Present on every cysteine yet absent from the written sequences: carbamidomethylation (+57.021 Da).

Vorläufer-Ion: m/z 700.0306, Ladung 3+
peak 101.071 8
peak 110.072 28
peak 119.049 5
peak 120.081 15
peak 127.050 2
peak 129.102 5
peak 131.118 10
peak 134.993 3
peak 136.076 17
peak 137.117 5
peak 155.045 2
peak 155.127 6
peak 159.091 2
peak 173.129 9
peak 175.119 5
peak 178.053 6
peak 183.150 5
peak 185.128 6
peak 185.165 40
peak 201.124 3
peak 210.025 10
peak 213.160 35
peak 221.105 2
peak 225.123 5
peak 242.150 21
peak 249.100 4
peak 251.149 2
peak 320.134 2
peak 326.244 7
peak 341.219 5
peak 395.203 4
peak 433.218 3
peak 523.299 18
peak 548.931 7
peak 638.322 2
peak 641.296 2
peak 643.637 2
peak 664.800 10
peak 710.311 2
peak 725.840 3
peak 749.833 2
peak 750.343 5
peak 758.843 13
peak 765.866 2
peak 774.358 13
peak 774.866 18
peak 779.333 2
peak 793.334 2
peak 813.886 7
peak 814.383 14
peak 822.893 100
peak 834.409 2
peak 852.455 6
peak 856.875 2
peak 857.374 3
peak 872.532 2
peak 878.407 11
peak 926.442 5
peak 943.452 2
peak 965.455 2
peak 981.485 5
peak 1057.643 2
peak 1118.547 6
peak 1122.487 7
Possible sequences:
#1 LVLQPPSNMHETLDGYRK, 99%
Modified residues: none | Monoisotopic mass: 2097.0677 Da | Precursor error: +1.1 ppm | Matched intensity: 67% | Protein match: Exocyst complex component 6B (EXOC6B, Q9Y2D4) | Location: 325-342 | Precursor neutral mass: 2097.070 Da | Residues the ladder does not order: L1-V2, S7-M9, T12-L13, G15-K18
Fragment assignments: 101.071 immonium Q, 110.072 immonium H, 129.102 y1-H2O+, 136.076 immonium Y, 185.165 a2+, 213.160 b2+, 242.150 int. LQ, 326.244 b3+, 341.219 int. VLQ, 523.299 y4+, 638.322 y5+, 725.840 y12++, 765.866 y13-NH3++, 774.358 y13++, 774.866 y13++ isotope, 813.886 y14-H2O++, 814.383 y14-NH3++, 822.893 y14++, 852.455 y7+, 878.407 y15-NH3++, 943.452 y16++, 981.485 y8+, 1118.547 y9+

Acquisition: Taxonomy: Homo sapiens. The sample: material: cultured cells; method: SILAC triplex (light, medium, heavy), Q Exactive HCD DDA; mixed cell types: embryonic stem cells, embryonic stem cell-derived MSC, bone marrow-derived MSC; extract: nuclear protein fraction; fraction: 8. Proteins were proteolysed with trypsin. How were the ions fragmented? By HCD.